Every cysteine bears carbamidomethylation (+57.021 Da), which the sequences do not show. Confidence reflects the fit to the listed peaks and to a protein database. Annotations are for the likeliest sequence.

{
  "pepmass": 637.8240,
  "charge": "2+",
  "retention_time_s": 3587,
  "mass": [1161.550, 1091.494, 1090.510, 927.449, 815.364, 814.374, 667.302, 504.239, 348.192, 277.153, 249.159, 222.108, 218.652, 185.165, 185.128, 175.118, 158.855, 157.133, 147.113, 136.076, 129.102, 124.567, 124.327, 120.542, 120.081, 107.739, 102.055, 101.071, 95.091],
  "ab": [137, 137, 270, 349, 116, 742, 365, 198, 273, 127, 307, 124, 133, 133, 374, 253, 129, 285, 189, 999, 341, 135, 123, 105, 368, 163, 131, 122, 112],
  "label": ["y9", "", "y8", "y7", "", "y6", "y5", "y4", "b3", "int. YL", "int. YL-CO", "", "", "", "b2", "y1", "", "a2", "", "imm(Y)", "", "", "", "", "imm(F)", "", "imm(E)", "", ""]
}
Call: IAYLFYAEER, probability 99%
Molecular formula: C61H87N13O17; Mass error: -0.7 ppm; Explained intensity: 72%; Source protein: HMG box domain-containing protein (ASPBRDRAFT_29120, A0A1L9UQQ8); Organism: Aspergillus brasiliensis; Precursor neutral mass: 1273.633 Da

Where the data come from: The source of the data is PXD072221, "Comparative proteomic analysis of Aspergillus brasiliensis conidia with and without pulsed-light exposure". The sample was prepared from Aspergillus brasiliensis CBS 101740. Sample details: strain: CBS 101740; material: conidia; treatment: untreated control; dose: 0 J/cm2. The protease used was trypsin. What were the spectra measured on? Q Exactive HF.